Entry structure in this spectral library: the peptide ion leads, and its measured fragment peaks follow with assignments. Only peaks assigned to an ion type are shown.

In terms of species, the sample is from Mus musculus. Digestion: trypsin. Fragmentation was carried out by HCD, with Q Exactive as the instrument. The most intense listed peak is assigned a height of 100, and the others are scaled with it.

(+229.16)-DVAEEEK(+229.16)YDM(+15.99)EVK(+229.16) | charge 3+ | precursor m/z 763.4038
- 136.076/22 (imm Y)
- 230.170/100 (cleaved tag)
- 345.197/42 (b1)
- 376.276/42 (y1)
- 416.271/12 (a2)
- 444.265/18 (b2)
- 475.345/22 (y2)
- 515.303/12 (b3)
- 616.351/12 (a4)
- 630.346/8 (b7++)
- 630.849/9 (b7++ 13C)
- 644.344/15 (b4)
- 687.424/40 (y4-CH4SO)
- 742.070/49 (precursor-CH4SO+++)
- 769.393/31 (b9++)
- 773.385/10 (b5)
- 802.451/10 (y5-CH4SO)
- 902.428/12 (b6)
- 965.518/17 (y6-CH4SO)
Reliability: 99%

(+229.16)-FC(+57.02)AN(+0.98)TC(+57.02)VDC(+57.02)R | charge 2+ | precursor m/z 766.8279
- 112.087/5 (imm R-NH3)
- 133.043/7 (imm C(cam))
- 158.092/8 (y1-NH3)
- 175.119/17 (y1)
- 230.170/89 (cleaved tag)
- 318.123/12 (y2-NH3)
- 335.149/100 (y2)
- 349.244/10 (a1)
- 377.239/11 (b1)
- 433.150/3 (y3-NH3)
- 509.276/4 (a2)
- 537.270/11 (b2)
- 580.312/3 (a3)
- 608.306/5 (b3)
- 723.333/22 (b4)
- 810.324/11 (y6)
- 824.381/5 (b5)
- 956.419/4 (a6)
- 984.411/5 (b6)
- 1198.509/8 (b8)
Reliability: 99%

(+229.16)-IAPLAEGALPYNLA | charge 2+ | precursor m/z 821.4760
- 102.055/9 (imm E)
- 136.076/23 (imm Y)
- 203.139/5 (y2)
- 230.170/41 (cleaved tag)
- 258.108/9 (internal-AEG)
- 315.259/14 (a1)
- 343.254/28 (b1)
- 375.166/100 (internal-PYN)
- 391.197/5 (internal-YNL)
- 414.292/39 (b2)
- 488.251/26 (internal-LPYN)
- 511.344/4 (b3)
- 560.272/9 (y5-NH3)
- 577.298/9 (y5)
- 596.434/7 (a4)
- 624.428/43 (b4)
- 695.465/27 (b5)
- 824.509/11 (b6)
- 881.530/23 (b7)
- 924.570/10 (a8)
- 952.567/37 (b8)
- 1037.655/4 (a9)
- 1065.648/12 (b9)
Reliability: 99%

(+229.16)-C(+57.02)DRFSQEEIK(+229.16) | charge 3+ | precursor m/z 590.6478
- 101.072/9 (imm Q)
- 102.056/9 (imm E)
- 120.081/25 (imm F)
- 230.171/100 (cleaved tag)
- 331.168/10 (b3++)
- 362.207/5 (a1)
- 376.276/82 (y1)
- 390.201/12 (b1)
- 489.361/28 (y2)
- 505.228/23 (b2)
- 512.249/5 (b6++)
- 576.769/8 (b7++)
- 577.271/9 (b7++ 13C)
- 584.644/4 (precursor-H2O+++)
- 600.391/6 (y3-H2O)
- 618.403/17 (y3)
- 633.357/13 (y8++)
- 641.291/22 (b8++)
- 644.303/18 (b3-NH3)
- 747.446/12 (y4)
- 791.371/13 (b4-NH3)
- 878.400/5 (b5-NH3)
- 1281.570/5 (b8)
Reliability: 99%

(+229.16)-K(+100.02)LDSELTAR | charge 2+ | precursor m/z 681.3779
- 102.056/12 (imm E)
- 112.087/10 (imm R-NH3)
- 145.097/5 (internal-TA-CO)
- 157.108/5 (y1-H2O)
- 158.093/25 (y1-NH3)
- 173.092/6 (internal-TA)
- 175.119/77 (y1)
- 197.128/7 (internal-LT-H2O)
- 199.071/6 (internal-SE-H2O)
- 215.139/5 (internal-LT)
- 217.082/9 (internal-SE)
- 229.130/10 (y2-NH3)
- 230.170/100 (cleaved tag)
- 246.156/10 (y2)
- 330.179/7 (y3-NH3)
- 347.204/5 (y3)
- 458.282/40 (b1)
- 460.288/37 (y4)
- 571.365/14 (b2)
- 672.371/8 (precursor-H2O++)
- 676.362/78 (y6)
- 686.393/60 (b3)
- 773.423/12 (b4)
- 791.390/6 (y7)
- 874.472/12 (a5)
- 884.455/6 (b5-H2O)
- 902.467/49 (b5)
- 1015.552/8 (b6)
Reliability: 90%

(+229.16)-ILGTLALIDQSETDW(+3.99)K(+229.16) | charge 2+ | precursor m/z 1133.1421
- 230.170/100 (cleaved tag)
- 244.093/1 (internal-DQ)
- 315.260/26 (a1)
- 343.254/38 (b1)
- 376.276/20 (y1)
- 428.343/3 (a2)
- 456.339/17 (b2)
- 513.360/13 (b3)
- 549.324/10 (y2-NH3)
- 566.350/41 (y2)
- 586.413/9 (a4)
- 596.396/6 (b4-H2O)
- 614.407/21 (b4)
- 681.377/5 (y3)
- 699.496/4 (a5)
- 709.480/5 (b5-H2O)
- 727.492/14 (b5)
- 782.425/5 (y4)
- 798.529/22 (b6)
- 911.464/2 (y5)
- 911.612/10 (b7)
- 998.500/3 (y6)
- 1024.695/3 (b8)
- 1108.547/2 (y7-H2O)
- 1109.538/4 (y7-NH3)
- 1126.557/3 (y7)
- 1139.720/3 (b9)
- 1241.582/4 (y8)
- 1354.674/3 (y9)
- 1538.788/1 (y11)
Reliability: 90%